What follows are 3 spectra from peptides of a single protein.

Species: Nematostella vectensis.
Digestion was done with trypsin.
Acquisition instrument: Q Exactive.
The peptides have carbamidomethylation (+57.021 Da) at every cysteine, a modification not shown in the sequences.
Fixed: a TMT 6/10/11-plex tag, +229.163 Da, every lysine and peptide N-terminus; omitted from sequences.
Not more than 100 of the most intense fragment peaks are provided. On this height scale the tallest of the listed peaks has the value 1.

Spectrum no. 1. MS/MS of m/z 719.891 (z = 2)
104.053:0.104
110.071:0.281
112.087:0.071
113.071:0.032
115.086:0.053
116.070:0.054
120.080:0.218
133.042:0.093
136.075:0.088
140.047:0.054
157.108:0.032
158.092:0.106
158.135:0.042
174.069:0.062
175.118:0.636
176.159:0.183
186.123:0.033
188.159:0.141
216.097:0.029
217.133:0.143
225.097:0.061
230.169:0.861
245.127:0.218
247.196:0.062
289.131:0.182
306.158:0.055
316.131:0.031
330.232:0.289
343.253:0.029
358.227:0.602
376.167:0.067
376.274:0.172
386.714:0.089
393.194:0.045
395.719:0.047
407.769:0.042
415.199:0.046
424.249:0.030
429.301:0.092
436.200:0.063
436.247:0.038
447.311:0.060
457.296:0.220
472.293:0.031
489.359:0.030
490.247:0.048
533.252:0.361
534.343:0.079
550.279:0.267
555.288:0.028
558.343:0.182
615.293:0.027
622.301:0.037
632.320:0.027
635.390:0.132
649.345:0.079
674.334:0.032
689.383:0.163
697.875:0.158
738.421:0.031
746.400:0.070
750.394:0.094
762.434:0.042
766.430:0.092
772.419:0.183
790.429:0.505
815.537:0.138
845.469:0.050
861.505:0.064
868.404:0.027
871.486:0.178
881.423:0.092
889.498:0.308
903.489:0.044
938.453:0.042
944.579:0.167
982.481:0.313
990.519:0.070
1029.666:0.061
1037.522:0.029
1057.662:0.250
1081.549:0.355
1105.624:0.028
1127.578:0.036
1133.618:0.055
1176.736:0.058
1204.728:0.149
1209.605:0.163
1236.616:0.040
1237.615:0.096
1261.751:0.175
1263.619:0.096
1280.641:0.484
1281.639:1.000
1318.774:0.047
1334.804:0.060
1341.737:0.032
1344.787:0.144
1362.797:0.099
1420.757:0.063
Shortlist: {"QVTMTVPFMR": 0.99}
Peak labels: 175.118 is y1, 306.158 is y2, 550.279 is y4, 649.345 is y5, 750.394 is y6, 982.481 is y8, 1081.549 is y9, 358.227 is b1, 457.296 is b2, 558.343 is b3, 689.383 is b4, 790.429 is b5, 889.498 is b6, 1133.618 is b8, 157.108 is y1-H2O, 158.092 is y1-NH3, 289.131 is y2-NH3, 436.200 is y3-NH3, 533.252 is y4-NH3, 632.320 is y5-NH3, 772.419 is b5-H2O, 871.486 is b6-H2O, 330.232 is a1, 429.301 is a2, 762.434 is a5, 861.505 is a6, 1105.624 is a8, 217.133 is int. PF-CO, 245.127 is int. PF, 376.167 is int. PFM, 104.053 is imm(M), 112.087 is imm(R-NH3), 120.080 is imm(F), 230.169 is intact tag

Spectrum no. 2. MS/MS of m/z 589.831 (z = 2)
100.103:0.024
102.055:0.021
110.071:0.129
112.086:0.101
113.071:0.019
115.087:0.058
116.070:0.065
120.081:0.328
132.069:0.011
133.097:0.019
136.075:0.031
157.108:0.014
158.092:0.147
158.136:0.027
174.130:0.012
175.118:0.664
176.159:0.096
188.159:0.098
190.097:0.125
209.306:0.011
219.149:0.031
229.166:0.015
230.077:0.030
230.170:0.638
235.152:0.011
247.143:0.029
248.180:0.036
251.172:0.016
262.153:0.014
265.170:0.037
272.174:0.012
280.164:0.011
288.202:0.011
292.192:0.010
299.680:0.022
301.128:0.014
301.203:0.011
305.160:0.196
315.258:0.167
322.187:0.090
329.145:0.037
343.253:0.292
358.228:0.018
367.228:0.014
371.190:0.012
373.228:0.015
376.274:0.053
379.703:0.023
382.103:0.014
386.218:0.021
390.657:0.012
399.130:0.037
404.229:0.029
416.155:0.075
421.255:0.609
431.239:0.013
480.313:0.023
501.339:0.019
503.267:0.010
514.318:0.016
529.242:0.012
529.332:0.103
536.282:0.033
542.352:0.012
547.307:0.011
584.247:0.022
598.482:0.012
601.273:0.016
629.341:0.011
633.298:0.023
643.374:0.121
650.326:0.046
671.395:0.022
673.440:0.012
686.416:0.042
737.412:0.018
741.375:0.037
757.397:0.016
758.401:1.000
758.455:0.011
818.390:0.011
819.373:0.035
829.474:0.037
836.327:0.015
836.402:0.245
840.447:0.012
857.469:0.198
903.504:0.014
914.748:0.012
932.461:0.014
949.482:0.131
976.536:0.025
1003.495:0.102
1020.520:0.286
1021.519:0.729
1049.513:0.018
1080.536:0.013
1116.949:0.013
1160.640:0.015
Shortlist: {"LWNDVFR": 0.99}
Peak labels: 175.118 is y1, 322.187 is y2, 421.255 is y3, 536.282 is y4, 650.326 is y5, 836.402 is y6, 343.253 is b1, 529.332 is b2, 643.374 is b3, 758.401 is b4, 857.469 is b5, 157.108 is y1-H2O, 158.092 is y1-NH3, 305.160 is y2-NH3, 404.229 is y3-NH3, 633.298 is y5-NH3, 818.390 is y6-H2O, 819.373 is y6-NH3, 741.375 is b4-NH3, 840.447 is b5-NH3, 315.258 is a1, 501.339 is a2, 829.474 is a5, 219.149 is int. VF-CO, 230.077 is int. ND, 247.143 is int. VF, 301.128 is int. WN, 329.145 is int. NDV, 416.155 is int. WND, 112.086 is imm(R-NH3), 120.081 is imm(F), 230.170 is intact tag

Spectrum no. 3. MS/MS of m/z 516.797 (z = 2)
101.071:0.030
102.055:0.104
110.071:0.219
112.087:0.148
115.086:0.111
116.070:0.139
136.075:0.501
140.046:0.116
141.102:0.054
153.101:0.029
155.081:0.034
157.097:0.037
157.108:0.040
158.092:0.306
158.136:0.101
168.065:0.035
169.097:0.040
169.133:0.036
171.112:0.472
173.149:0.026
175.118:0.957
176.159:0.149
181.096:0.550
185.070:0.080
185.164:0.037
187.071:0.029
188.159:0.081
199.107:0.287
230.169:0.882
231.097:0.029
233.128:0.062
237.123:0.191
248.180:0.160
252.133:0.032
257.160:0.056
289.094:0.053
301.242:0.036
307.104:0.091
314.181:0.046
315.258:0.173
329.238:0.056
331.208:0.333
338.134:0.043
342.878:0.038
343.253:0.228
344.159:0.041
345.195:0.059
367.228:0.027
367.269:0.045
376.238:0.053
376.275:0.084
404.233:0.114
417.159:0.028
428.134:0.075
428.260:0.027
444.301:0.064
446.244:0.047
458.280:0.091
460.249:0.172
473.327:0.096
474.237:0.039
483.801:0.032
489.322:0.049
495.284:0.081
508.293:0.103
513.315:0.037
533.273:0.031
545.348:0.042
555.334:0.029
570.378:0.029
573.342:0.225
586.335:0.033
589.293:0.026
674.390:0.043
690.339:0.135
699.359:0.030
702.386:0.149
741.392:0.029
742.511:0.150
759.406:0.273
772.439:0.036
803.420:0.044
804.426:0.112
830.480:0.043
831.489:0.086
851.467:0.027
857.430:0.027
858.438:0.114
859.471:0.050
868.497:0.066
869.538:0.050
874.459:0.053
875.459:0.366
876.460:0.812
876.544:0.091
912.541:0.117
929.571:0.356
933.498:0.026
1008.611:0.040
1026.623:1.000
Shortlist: {"ITEEGVR": 0.99}
Peak labels: 175.118 is y1, 331.208 is y3, 460.249 is y4, 589.293 is y5, 690.339 is y6, 343.253 is b1, 444.301 is b2, 573.342 is b3, 702.386 is b4, 759.406 is b5, 157.108 is y1-H2O, 158.092 is y1-NH3, 257.160 is y2-NH3, 314.181 is y3-NH3, 555.334 is b3-H2O, 741.392 is b5-H2O, 315.258 is a1, 545.348 is a3, 674.390 is a4, 417.159 is int. TEEG, 102.055 is imm(E), 112.087 is imm(R-NH3), 230.169 is intact tag

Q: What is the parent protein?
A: Malate synthase (NEMVEDRAFT_v1g160432, A7RM90).

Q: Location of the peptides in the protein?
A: LWNDVFR (219-225), QVTMTVPFMR (295-304), ITEEGVR (410-416).

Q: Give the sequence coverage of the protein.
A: 24 of its 530 residues (5%).